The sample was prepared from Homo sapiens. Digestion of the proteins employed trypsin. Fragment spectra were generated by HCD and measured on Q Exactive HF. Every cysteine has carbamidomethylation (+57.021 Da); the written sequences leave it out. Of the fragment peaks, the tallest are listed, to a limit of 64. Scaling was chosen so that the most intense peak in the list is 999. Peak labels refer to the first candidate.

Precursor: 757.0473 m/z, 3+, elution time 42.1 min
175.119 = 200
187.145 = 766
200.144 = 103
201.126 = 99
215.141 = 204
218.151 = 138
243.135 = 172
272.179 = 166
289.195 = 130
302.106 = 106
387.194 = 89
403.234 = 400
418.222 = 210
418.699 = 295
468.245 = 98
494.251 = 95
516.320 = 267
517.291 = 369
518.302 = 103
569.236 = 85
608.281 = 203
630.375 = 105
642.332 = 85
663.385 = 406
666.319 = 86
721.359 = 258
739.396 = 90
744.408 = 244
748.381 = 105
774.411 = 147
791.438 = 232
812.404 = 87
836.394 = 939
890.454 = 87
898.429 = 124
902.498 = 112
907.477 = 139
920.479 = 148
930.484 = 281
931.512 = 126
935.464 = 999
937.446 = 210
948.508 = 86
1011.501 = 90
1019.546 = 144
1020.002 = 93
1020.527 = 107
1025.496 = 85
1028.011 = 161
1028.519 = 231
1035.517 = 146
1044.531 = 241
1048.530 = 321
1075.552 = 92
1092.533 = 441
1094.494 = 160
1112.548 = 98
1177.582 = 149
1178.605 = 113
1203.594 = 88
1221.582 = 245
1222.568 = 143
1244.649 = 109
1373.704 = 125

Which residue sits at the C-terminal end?
That is arginine (R).

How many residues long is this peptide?
20 residues in total.

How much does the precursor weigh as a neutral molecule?
With 1.00728 as the proton mass, (m/z − 1.00728) × 3 = 2268.120 Da.

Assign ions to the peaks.
* 175.119 = y_1
* 418.222 = y_3
* 517.291 = y_4
* 630.375 = y_5
* 744.408 = y_6
* 930.484 = y_8
* 1044.531 = y_9
* 1244.649 = y_11
* 1373.704 = y_12
* 812.404 = y_14²⁺
* 898.429 = y_16²⁺
* 1028.011 = y_18²⁺
* 215.141 = b_2
* 1025.496 = b_9
* 1075.552 = y_19-H2O²⁺
* 1094.494 = b_10-H2O
* 187.145 = a_2
* 1028.519 = y_18²⁺+i

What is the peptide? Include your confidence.
TICVGDHIESINGENIVGWR (confidence 0.99)

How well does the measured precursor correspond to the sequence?
The theoretical value, m/z 757.0392, yields a relative error of +10.7 ppm.